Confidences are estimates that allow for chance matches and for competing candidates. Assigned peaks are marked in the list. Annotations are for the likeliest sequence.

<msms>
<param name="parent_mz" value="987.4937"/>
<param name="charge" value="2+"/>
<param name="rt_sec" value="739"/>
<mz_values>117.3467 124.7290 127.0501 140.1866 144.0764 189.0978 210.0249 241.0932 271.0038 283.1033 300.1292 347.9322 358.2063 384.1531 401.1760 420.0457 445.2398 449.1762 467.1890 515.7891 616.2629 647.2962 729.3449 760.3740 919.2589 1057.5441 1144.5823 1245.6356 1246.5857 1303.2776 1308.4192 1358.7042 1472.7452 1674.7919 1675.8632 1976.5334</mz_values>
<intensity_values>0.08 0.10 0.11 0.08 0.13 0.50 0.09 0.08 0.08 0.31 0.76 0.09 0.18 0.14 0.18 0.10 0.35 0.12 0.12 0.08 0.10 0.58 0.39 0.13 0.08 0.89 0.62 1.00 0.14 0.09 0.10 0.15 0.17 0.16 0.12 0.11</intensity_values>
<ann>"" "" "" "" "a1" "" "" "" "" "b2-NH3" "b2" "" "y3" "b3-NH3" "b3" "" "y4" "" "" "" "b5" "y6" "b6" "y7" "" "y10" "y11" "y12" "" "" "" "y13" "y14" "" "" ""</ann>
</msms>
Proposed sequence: (cam)-NQTTNITSPSLISDSPNK
Confidence: weak, 60%
Other contenders: anything else [weak, 40%]

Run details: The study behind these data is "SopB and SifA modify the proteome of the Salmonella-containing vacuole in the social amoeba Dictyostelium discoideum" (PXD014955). Organisms in this study: Dictyostelium discoideum and Salmonella enterica subsp. enterica serovar Typhimurium str. 14028S. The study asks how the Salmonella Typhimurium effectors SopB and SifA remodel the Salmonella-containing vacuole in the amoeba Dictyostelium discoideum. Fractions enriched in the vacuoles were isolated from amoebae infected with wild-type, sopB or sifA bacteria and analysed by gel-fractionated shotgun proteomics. Recorded for this sample: fraction: gel slice 2. Digestion was done with trypsin. Peptides were fragmented with HCD and the spectra were recorded on Q Exactive.